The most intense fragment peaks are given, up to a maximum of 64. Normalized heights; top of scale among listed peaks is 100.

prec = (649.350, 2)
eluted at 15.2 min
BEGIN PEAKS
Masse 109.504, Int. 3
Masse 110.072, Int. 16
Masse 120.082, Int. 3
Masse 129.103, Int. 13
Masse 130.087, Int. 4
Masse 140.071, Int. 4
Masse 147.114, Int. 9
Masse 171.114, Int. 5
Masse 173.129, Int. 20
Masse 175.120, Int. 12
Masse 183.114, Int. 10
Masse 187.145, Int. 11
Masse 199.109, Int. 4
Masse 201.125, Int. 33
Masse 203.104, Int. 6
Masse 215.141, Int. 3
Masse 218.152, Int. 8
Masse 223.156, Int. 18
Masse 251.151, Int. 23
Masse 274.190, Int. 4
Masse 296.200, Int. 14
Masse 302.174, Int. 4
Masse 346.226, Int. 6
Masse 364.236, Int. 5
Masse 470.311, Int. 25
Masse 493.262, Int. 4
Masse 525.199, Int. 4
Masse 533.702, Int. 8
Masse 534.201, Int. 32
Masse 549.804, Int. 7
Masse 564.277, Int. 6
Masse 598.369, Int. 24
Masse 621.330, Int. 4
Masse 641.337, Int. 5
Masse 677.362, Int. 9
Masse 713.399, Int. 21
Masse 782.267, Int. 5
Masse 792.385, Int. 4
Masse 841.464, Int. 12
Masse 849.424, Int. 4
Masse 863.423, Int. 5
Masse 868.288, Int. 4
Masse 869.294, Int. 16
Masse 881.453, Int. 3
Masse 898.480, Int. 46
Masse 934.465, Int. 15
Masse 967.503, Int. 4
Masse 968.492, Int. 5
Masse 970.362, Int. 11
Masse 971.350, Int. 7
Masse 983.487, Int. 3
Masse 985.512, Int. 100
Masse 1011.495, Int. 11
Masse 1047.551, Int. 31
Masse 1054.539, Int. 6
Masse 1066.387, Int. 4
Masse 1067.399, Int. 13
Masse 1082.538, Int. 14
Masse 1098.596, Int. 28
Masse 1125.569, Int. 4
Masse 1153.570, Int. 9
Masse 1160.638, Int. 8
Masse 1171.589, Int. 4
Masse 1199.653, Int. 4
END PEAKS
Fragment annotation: y1+ +R at 175.120, y6+ at 564.277, y7+ +I at 677.362, y8+ +D at 792.385, y9+ +A at 863.423, y10+ +A at 934.465, y11+ +L at 1047.551, y12+ +L at 1160.638, b2+ +HL at 251.151, b3+ +L at 364.236, b3-H2O+ at 346.226, a2+ at 223.156, immonium H at 110.072
Top candidate: HLLAADIGGTSSR (confidence 99%)
Intensity explained: 20%
Bond coverage: 8 of 12
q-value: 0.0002
Measured neutral mass: 1296.685 Da
Order not fixed by the main ion series: G8-S12

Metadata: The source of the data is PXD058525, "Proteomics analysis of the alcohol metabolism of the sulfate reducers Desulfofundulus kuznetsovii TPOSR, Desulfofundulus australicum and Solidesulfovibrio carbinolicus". Sample conditions: material: cells; genotype: wild type; treatment: electron donor: ethanol; dose: 20 mM; medium: sulfate basal medium with cobalt and vitamin B12; time: mid-exponential phase. Proteolysis: trypsin. Instrument: Orbitrap Exploris 480, HCD.